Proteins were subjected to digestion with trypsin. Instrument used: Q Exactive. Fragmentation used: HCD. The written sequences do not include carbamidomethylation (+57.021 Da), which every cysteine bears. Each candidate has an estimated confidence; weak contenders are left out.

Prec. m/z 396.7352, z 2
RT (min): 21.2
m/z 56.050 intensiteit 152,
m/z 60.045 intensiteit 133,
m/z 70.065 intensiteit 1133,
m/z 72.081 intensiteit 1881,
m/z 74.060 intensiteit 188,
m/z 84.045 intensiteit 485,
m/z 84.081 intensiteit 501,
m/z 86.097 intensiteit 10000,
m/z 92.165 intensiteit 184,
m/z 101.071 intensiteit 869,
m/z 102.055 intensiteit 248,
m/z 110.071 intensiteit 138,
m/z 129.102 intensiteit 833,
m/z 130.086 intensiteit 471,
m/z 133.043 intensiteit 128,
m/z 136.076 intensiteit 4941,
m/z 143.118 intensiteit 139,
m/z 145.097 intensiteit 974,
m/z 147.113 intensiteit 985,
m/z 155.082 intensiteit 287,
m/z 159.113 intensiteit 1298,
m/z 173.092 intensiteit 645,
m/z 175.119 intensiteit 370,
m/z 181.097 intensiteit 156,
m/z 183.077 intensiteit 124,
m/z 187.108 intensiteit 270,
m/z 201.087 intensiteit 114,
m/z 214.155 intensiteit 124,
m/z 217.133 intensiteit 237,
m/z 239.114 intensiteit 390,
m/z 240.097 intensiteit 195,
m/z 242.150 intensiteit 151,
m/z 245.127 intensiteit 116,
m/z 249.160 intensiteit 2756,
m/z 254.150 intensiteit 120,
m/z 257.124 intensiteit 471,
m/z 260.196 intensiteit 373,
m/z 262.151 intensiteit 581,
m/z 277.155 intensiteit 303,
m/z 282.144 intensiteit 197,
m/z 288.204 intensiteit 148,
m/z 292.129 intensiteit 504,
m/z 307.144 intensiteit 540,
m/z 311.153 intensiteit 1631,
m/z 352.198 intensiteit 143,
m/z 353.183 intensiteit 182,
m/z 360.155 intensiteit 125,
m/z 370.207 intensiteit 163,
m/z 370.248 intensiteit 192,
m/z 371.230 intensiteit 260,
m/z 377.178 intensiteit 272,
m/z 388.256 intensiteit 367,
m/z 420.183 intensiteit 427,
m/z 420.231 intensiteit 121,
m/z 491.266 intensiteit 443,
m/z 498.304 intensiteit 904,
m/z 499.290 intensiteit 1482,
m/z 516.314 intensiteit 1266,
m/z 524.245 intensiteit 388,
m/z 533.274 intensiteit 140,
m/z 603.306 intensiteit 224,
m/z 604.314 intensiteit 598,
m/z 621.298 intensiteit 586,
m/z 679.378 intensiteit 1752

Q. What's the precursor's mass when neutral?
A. Taking the proton mass 1.00728 off the m/z and then multiplying by 2 gives 791.456 Da.

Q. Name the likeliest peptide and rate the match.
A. LYGAQIK (99%)

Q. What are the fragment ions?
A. Q-NH3 immonium 84.05; K-NH3 immonium 84.08; L/I immonium 86.10; Q immonium 101.07; y(1)-H2O+ 129.10; y(1)-NH3+ 130.09; Y immonium 136.08; y(1)+ 147.11; internal QI-CO 214.16; internal QI 242.15; a(2)+ 249.16; internal GAQ 257.12; y(2)+ 260.20; b(2)+ 277.16; internal YGA 292.13; internal GAQI 370.21; y(3)-H2O+ 370.25; y(3)-NH3+ 371.23; y(3)+ 388.26; y(5)-NH3+ 499.29; y(5)+ 516.31; b(5)+ 533.27; y(6)+ 679.38

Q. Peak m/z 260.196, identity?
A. Peak m/z 260.196 -> y(2)+: the last 2 residues (IK), charge 1+.

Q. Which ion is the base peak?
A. The peak at m/z 86.097 is assigned to L/I immonium, which represents the immonium ion of leucine or isoleucine.

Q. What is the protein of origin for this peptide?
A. CBY1-interacting BAR domain-containing protein 2 (Cibar2, Q3V2J0), residues 99 to 105.

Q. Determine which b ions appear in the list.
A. b2 and b5.